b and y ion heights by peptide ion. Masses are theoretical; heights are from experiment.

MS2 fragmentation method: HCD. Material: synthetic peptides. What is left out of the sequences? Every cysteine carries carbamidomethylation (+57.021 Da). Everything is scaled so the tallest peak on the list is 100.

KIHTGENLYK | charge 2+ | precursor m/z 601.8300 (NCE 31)
147.113|22.4 "y1"
242.186|8.2 "b2"
310.176|24.0 "y2"
379.245|12.2 "b3"
390.704|5.8 "b7^2+"
412.711|0.5 "y7^2+"
423.260|3.5 "y3"
447.246|11.7 "b8^2+"
480.293|3.3 "b4"
481.241|100.0 "y8^2+"
528.777|14.4 "b9^2+"
537.303|7.1 "y4"
537.783|15.1 "y9^2+"
666.346|4.4 "y5"
666.357|4.4 "b6"
723.367|22.2 "y6"
780.400|9.4 "b7"
824.415|46.2 "y7"
893.484|23.8 "b8"
961.474|48.2 "y8"
1056.547|16.5 "b9"
1074.558|13.9 "y9"

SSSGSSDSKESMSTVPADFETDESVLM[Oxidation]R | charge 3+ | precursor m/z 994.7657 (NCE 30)
175.119|15.7 "y1"
435.238|14.9 "y3"
585.733|12.8 "b12^2+"
608.216|4.5 "b7"
621.339|13.3 "y5"
750.381|11.8 "y6"
763.346|100.0 "y13^2+"
865.408|18.0 "y7"
952.385|12.1 "b10"
966.456|32.3 "y8"
1095.499|24.3 "y9"
1170.458|14.2 "b12"
1242.567|19.0 "y10"
1257.490|5.1 "b13"
1357.594|16.3 "y11"
1428.631|5.6 "y12"
1457.606|23.7 "b15"
1525.684|64.2 "y13"

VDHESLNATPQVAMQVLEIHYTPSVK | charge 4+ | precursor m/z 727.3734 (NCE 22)
147.113|1.1 "y1"
396.220|0.8 "y10^3+"
398.185|1.5 "b7^2+"
430.266|1.6 "y4"
433.704|9.6 "b8^2+"
481.204|0.8 "b4"
484.228|20.3 "b9^2+"
531.314|0.9 "y5"
532.754|0.7 "b10^2+"
537.285|3.1 "y9^2+"
572.311|0.6 "y15^3+"
593.827|1.3 "y10^2+"
596.783|3.2 "b11^2+"
614.998|0.8 "y16^3+"
643.361|1.5 "y11^2+"
646.318|5.4 "b12^2+"
647.349|100.0 "y17^3+"
681.031|5.4 "y18^3+"
681.836|2.3 "b13^2+"
694.377|1.5 "y6"
707.390|3.0 "y12^2+"
772.911|7.2 "y13^2+"
795.363|3.5 "b7"
808.429|19.2 "y14^2+"
809.430|7.6 "y22^3+"
831.436|2.0 "y7"
857.963|11.0 "y15^2+"
860.920|0.8 "b16^2+"
866.400|12.5 "b8"
917.462|0.9 "b17^2+"
921.993|4.5 "y16^2+"
967.448|29.2 "b9"
970.519|71.5 "y17^2+"
1021.043|1.4 "y18^2+"
1073.563|0.7 "y9"
1186.647|0.6 "y10"
1192.559|0.8 "b11"

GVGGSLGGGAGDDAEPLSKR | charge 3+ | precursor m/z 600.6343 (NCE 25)
157.097|13.5 "b2"
175.119|1.6 "y1"
214.119|3.9 "b3"
271.140|3.2 "b4"
300.695|4.3 "y5^2+"
303.214|0.8 "y2"
358.172|4.9 "b5"
365.216|0.8 "y6^2+"
390.246|0.7 "y3"
400.735|0.8 "y7^2+"
458.248|0.9 "y8^2+"
471.256|5.4 "b6"
528.278|1.0 "b7"
544.273|2.3 "y10^2+"
579.791|2.0 "y11^2+"
600.383|8.7 "y5"
608.302|5.5 "y12^2+"
636.813|15.8 "y13^2+"
642.321|0.7 "b9"
665.323|90.2 "y14^2+"
713.358|0.6 "b10"
721.865|25.2 "y15^2+"
729.425|1.3 "y6"
765.381|11.0 "y16^2+"
793.892|14.1 "y17^2+"
800.462|2.5 "y7"
813.392|7.3 "b19^2+"
822.403|100.0 "y18^2+"
915.489|2.6 "y8"
1030.516|1.0 "y9"
1087.538|3.0 "y10"
1200.513|0.6 "b15"
1272.618|0.7 "y13"
1329.639|1.0 "y14"

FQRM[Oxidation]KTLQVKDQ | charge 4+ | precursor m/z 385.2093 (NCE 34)
147.076|43.0 "y1"
216.621|8.2 "b3^2+"
245.137|3.0 "y4^2+"
262.103|33.1 "y2"
276.134|22.2 "b2"
290.139|3.1 "b4^2+"
354.187|13.8 "b5^2+"
365.708|10.4 "y6^2+"
390.198|100.0 "y3"
404.710|31.3 "b6^2+"
416.232|6.4 "y7^2+"
432.235|34.3 "b3"
461.252|23.7 "b7^2+"
464.254|4.0 "y11^3+"
489.267|43.6 "y4"
525.282|8.4 "b8^2+"
574.816|5.5 "b9^2+"
579.271|7.6 "b4"
617.325|9.6 "y5"
707.366|9.1 "b5"
808.413|6.8 "b6"

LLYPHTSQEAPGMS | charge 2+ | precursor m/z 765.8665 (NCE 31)
227.175|16.0 "b2"
237.090|18.2 "y2"
294.112|5.3 "y3"
390.239|2.9 "b3"
391.165|100.0 "y4"
462.202|6.6 "y5"
470.748|0.4 "b8^2+"
487.292|1.0 "b4"
535.269|6.7 "b9^2+"
570.788|3.8 "b10^2+"
619.314|1.0 "b11^2+"
624.350|4.9 "b5"
647.825|3.5 "b12^2+"
725.398|7.0 "b6"
812.430|3.1 "b7"
940.489|5.9 "b8"
1044.442|1.7 "y10"
1069.531|24.5 "b9"
1140.568|54.5 "b10"
1294.643|12.2 "b12"
1304.558|2.3 "y12"

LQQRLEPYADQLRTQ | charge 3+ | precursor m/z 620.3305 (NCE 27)
147.076|8.4 "y1"
242.150|24.6 "b2"
248.124|8.8 "y2"
263.658|1.9 "b4^2+"
320.200|2.8 "b5^2+"
323.188|4.8 "y5^2+"
370.208|1.2 "b3"
380.701|6.1 "y6^2+"
384.722|29.0 "b6^2+"
404.225|29.7 "y3"
416.220|4.7 "y7^2+"
433.248|46.6 "b7^2+"
497.751|1.5 "y8^2+"
514.780|22.0 "b8^2+"
517.309|42.3 "y4"
526.310|5.8 "b4"
546.278|64.1 "y9^2+"
550.298|26.3 "b9^2+"
607.812|9.3 "b10^2+"
610.799|1.0 "y10^2+"
639.394|7.8 "b5"
645.368|34.8 "y5"
671.841|4.8 "b11^2+"
728.383|2.3 "b12^2+"
745.392|5.6 "y12^2+"
760.395|68.7 "y6"
768.436|100.0 "b6"
806.434|11.2 "b13^2+"
809.421|51.4 "y13^2+"
831.432|63.0 "y7"
856.958|6.3 "b14^2+"
873.450|12.3 "y14^2+"
994.495|14.6 "y8"
1028.552|17.6 "b8"
1091.548|25.9 "y9"
1099.589|8.6 "b9"
1214.616|5.4 "b10"
1220.591|1.0 "y10"
1342.675|1.3 "b11"

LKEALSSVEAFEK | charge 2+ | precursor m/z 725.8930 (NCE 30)
147.113|11.7 "y1"
242.186|45.2 "b2"
276.155|10.3 "y2"
371.229|30.4 "b3"
423.224|14.5 "y3"
442.266|16.7 "b4"
494.261|20.6 "y4"
555.350|18.0 "b5"
623.304|15.4 "y5"
642.382|7.0 "b6"
669.351|47.5 "y12^2+"
722.372|8.5 "y6"
729.414|1.3 "b7"
809.404|21.8 "y7"
896.436|73.6 "y8"
957.525|4.2 "b9"
1009.520|41.1 "y9"
1028.562|5.4 "b10"
1080.557|53.4 "y10"
1175.631|2.5 "b11"
1209.600|100.0 "y11"
1304.673|2.1 "b12"

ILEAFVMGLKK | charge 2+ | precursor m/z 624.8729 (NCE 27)
147.113|9.8 "y1"
227.175|58.9 "b2"
275.208|5.5 "y2"
338.215|1.1 "y6^2+"
356.218|17.2 "b3"
388.292|1.8 "y3"
427.255|9.7 "b4"
445.313|8.9 "y4"
447.267|1.8 "y8^2+"
511.789|25.0 "y9^2+"
568.331|40.7 "y10^2+"
574.324|3.6 "b5"
576.354|13.9 "y5"
673.392|3.3 "b6"
675.422|20.0 "y6"
804.432|1.9 "b7"
822.491|30.7 "y7"
861.454|3.8 "b8"
893.528|40.4 "y8"
974.538|3.0 "b9"
1022.570|100.0 "y9"
1135.654|14.3 "y10"

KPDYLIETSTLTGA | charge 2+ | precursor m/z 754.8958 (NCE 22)
147.076|11.9 "y2"
248.124|66.4 "y3"
462.256|11.0 "y5"
549.288|10.7 "y6"
617.329|18.5 "b5"
631.337|20.0 "b11^2+"
681.861|100.0 "b12^2+"
710.372|40.8 "b13^2+"
730.413|31.2 "b6"
779.378|18.3 "y8"
859.456|19.1 "b7"
960.504|13.4 "b8"
1148.583|29.9 "b10"
1261.667|59.5 "b11"